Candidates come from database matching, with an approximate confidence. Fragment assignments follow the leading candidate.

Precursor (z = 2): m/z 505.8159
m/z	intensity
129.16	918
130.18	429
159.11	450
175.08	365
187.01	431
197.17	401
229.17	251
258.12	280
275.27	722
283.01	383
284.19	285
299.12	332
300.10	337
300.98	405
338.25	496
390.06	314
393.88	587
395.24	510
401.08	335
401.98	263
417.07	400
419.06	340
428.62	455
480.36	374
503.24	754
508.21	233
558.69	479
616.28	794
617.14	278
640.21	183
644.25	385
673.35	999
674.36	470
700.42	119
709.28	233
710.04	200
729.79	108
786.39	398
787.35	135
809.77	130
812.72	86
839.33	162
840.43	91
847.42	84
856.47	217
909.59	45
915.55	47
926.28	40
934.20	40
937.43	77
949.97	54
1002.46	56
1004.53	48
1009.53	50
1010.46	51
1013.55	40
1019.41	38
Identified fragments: 275.27 (y2); 390.06 (y3); 503.24 (y4); 616.28 (y5); 673.35 (y6); 786.39 (y7); 393.88 (y7(2+)); 338.25 (b3); 395.24 (b4); 508.21 (b5); 258.12 (y2-NH3); 847.42 (b8-NH3); 197.17 (a2); 617.14 (y5+i); 674.36 (y6+i); 787.35 (y7+i)
Peptide call: (pyro)-QILGIIDKK, 0.99
Modifications: cyclisation to pyroglutamate on the N-terminus; Calculated mass: 1009.6172 Da; Mass error: +0.1 ppm; Share of listed intensity explained: 43%; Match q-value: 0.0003; Measured neutral mass: 1009.617 Da; Residues the ladder does not order: Q1-I2

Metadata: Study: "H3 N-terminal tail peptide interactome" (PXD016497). Biological source: Xenopus laevis. Experimental condition: material: egg extract; extract: biotinylated H3.3 N-terminal tail peptide pull-down, streptavidin beads. The digestion used trypsin. Note that the data were acquired on Orbitrap Fusion with HCD fragmentation. Fragment tolerance: 0.5 m/z.